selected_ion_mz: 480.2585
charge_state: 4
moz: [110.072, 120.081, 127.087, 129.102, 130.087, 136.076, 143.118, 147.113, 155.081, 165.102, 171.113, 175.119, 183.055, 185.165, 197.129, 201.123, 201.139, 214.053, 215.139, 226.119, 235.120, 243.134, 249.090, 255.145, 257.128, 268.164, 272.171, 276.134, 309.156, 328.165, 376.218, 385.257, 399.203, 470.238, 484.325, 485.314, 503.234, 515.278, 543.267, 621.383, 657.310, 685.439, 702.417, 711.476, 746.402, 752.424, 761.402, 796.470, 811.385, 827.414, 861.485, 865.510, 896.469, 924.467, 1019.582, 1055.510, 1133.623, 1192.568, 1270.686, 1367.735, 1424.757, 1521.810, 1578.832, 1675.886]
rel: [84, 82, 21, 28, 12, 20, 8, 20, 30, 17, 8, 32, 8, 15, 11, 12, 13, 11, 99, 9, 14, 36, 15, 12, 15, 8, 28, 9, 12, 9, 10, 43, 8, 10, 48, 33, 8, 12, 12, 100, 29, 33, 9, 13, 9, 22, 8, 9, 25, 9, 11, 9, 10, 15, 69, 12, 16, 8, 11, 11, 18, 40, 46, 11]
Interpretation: LEPGPGPHNPGLMHVLPR
Estimated probability: 0.99
Mods: none; Chemical formula: C86H136N26O22S; Monoisotopic mass: 1917.0043 Da; Precursor error: +0.3 ppm; Bonds covered: 15 of 17; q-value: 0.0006; Order taken from the database: L1-E2, P10-G11
Annotation: 175.119 (y1); 272.171 (y2); 385.257 (y3); 484.325 (y4); 621.383 (y5); 752.424 (y6); 865.510 (y7); 1019.582 (y9); 1133.623 (y10); 1270.686 (y11); 1367.735 (y12); 1424.757 (y13); 1521.810 (y14); 761.402 (y14²⁺); 1578.832 (y15); 1675.886 (y16); 243.134 (b2); 255.145 (y2-NH3); 215.139 (a2); 127.087 (int(PG-CO)); 143.118 (int(GL-CO)); 155.081 (int(PG)); 171.113 (int(GL)); 235.120 (int(PH)); 268.164 (int(PGL)); 309.156 (int(PGPG)); 503.234 (int(PGPHN)); 543.267 (int(PGPGPH)); 110.072 (H immonium)

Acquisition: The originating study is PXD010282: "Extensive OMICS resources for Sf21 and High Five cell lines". Organisms in this study: Spodoptera frugiperda and Trichoplusia ni. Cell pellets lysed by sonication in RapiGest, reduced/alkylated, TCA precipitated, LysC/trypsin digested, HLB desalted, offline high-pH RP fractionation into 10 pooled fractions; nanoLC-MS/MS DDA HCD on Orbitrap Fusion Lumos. Experimental condition: strain: Sf21; material: cells; extract: tryptic peptides, high pH reversed-phase prefractionated; method: MaxQuant Andromeda peak list, HCD FTMS. The digest was prepared with trypsin. Peaks come from MaxQuant's processed lists, in which most multiply charged fragments are given as 1+.